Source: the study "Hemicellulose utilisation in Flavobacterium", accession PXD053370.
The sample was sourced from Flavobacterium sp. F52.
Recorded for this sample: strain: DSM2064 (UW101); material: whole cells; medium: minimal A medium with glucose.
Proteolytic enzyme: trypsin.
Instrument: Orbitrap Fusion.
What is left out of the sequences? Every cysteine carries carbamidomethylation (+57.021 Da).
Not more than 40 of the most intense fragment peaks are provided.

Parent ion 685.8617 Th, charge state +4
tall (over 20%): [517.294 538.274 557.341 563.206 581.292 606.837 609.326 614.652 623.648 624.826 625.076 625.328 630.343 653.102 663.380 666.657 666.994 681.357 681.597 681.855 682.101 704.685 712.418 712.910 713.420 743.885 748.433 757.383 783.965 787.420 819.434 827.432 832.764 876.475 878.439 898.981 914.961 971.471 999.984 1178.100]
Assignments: 517.294 = y4, 819.434 = y13²⁺, 832.764 = y20³⁺, 624.826 = y20⁴⁺, 653.102 = y21⁴⁺ +I, 538.274 = b13³⁺, 623.648 = b15³⁺ +QQ, 666.657 = b16³⁺ +E, 681.357 = parent-H2O⁴⁺, 681.597 = parent-NH3⁴⁺, 625.076 = y20⁴⁺ iso1, 625.328 = y20⁴⁺ iso2, 666.994 = b16³⁺ iso1
Proposed peptide: MIHDKIDHLIMHQQQELIEIQK - fairly high, 90%
Modifications: none
Molecular formula: C120H198N34O35S2
Calculated mass: 2739.4200 Da
Share of listed intensity explained: 40%
Bond coverage: 7 of 21
Order not shown by the fragments: H3-L9, I10-Q13, E19-K22